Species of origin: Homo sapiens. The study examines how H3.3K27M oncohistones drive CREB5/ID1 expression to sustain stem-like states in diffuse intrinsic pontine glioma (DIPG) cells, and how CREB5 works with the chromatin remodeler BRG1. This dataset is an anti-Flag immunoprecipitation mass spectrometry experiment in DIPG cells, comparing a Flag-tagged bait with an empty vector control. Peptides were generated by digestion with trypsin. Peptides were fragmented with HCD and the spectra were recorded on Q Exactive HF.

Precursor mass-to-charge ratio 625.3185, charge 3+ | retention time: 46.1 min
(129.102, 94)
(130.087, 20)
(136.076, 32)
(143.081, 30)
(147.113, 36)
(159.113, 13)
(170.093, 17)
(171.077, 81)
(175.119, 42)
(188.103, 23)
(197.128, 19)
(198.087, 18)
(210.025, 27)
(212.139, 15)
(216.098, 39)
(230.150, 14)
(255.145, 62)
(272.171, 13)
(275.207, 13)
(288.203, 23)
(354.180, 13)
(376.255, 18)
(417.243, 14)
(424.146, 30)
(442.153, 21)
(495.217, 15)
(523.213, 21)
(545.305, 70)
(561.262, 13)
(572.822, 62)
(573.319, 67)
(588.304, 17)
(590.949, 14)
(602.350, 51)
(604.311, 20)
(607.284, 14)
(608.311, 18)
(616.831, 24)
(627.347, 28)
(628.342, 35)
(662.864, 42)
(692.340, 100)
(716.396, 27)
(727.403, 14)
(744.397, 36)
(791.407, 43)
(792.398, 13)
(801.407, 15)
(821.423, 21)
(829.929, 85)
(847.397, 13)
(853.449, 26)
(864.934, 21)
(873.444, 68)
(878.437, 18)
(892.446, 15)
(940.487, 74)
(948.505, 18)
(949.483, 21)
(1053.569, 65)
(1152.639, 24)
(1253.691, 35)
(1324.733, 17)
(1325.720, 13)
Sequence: (+57.02)-ASGNYATVISHNPETKK (80%) / anything else (20%)
Measured neutral mass: 1872.934 Da
Interpreted peaks: y1 at 147.11, y2 at 275.21, y3 at 376.26, y5 at 602.35, y6 at 716.40, y7 at 853.45, y8 at 940.49, y9 at 1053.57, y10 at 1152.64, y11 at 1253.69, y11++ at 627.35, y12 at 1324.73, y12++ at 662.86, y13++ at 744.40, y15++ at 829.93, y16++ at 873.44, b2 at 216.10, y1-H2O at 129.10, y1-NH3 at 130.09, y15-NH3++ at 821.42, y16-NH3++ at 864.93, b2-H2O at 198.09, a2 at 188.10, int. TK-H2O at 212.14, int. TK at 230.15, immonium Y at 136.08